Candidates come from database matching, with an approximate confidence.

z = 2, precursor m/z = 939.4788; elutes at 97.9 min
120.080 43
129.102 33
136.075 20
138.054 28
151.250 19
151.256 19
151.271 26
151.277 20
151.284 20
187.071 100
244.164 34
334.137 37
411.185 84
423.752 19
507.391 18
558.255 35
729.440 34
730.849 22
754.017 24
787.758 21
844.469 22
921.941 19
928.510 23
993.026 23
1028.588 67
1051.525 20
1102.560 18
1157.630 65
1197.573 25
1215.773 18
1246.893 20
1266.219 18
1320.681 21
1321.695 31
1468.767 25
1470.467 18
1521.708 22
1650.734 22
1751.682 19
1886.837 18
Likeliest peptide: [Gln->pyro-Glu]-QLGEFYEALDCLRIPK, high, 99%
PTMs: cyclisation to pyroglutamate on the N-terminus
Formula: C86H132N20O25S
Bond coverage: 8 of 15
Source protein: Alpha-1-acid glycoprotein 1 (ORM1, P02763)
Protein positions: 155-170
Taxon: Homo sapiens
Residues whose order the peaks leave open: Q1-E4, A8-L9, C11-R13, P15-K16
Peak annotations: 244.164 (y2), 729.440 (y6), 844.469 (y7), 1028.588 (y9), 1157.630 (y10), 1320.681 (y11), 411.185 (b4), 558.255 (b5), 1521.708 (b13), 129.102 (y1-H2O), 334.137 (GEF internal), 120.080 (Imm-F), 136.075 (Imm-Y), 1321.695 (y11 isotope)

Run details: Sample from Homo sapiens. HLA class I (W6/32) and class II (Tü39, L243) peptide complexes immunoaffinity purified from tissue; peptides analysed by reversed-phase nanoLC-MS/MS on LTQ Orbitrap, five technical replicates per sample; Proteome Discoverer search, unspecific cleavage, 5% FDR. Recorded for this sample: material: tumor tissue; clinical group: clear cell renal cell carcinoma; extract: HLA class II peptides (Tü39 and L243 immunoprecipitation). No digest: the peptides were measured without adding a protease. Instrument used: LTQ Orbitrap. Fragmentation used: HCD.